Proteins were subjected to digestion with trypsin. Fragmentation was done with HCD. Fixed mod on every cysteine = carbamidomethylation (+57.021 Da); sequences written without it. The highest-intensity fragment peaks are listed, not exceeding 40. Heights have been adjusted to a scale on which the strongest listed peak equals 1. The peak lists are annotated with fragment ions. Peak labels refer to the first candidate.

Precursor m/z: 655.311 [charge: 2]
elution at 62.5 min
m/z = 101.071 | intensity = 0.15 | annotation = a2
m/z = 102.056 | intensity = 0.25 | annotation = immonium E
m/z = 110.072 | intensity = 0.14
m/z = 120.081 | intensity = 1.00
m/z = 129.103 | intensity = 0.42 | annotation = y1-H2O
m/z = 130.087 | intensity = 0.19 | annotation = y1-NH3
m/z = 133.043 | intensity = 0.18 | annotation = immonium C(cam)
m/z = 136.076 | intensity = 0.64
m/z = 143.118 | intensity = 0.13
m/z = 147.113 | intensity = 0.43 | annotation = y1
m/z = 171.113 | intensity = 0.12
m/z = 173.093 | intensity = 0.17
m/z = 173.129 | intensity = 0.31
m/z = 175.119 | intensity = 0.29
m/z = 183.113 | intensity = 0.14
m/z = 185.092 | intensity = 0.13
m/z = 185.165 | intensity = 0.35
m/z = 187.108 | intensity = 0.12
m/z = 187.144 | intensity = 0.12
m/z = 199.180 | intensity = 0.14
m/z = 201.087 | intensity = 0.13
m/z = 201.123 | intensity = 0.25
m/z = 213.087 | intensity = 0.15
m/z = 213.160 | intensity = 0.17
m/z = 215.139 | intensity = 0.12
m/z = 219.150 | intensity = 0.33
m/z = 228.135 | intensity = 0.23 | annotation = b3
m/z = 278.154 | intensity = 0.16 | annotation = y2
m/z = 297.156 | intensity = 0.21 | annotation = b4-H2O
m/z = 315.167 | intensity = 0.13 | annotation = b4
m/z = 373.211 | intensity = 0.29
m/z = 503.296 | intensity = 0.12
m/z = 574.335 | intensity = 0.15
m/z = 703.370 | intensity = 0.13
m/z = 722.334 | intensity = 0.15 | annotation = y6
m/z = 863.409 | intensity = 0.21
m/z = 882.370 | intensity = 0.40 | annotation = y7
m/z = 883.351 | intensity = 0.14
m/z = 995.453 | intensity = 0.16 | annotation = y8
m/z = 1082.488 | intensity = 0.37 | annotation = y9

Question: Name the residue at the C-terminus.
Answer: Lysine, symbol K.

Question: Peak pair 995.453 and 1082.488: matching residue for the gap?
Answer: The separation is 87.035, consistent with serine (S) at residue mass 87.032.

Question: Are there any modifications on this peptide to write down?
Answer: Yes, list deamidation on N10.

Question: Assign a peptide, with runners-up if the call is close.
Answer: AGVSICSLEN[Deamidated]MK (fairly confident)

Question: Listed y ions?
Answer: y1, y2, y6, y7, y8 and y9.